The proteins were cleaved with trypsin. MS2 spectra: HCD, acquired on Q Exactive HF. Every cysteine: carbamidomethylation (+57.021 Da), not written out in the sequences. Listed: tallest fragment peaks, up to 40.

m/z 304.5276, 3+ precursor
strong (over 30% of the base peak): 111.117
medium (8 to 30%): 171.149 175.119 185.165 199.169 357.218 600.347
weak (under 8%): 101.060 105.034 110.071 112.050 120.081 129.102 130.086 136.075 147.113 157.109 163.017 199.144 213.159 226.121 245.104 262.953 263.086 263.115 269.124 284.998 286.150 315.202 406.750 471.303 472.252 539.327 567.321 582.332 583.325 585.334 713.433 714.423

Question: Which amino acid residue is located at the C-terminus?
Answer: K (lysine).

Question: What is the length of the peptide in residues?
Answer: It contains 8 residues.

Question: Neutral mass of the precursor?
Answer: 910.561 Da. Working: subtract the proton mass 1.00728 from the m/z, then multiply by 3.

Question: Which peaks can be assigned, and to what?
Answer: 600.35 y5; 171.15 a2; 357.22 y6++; 129.10 y1-H2O; 713.43 y6; 147.11 y1; 130.09 y1-NH3; 406.75 y7++; 582.33 y5-H2O; 471.30 y4; 199.14 b2; 315.20 y3

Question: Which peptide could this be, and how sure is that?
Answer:
#1 VVIERPAK, probability 99%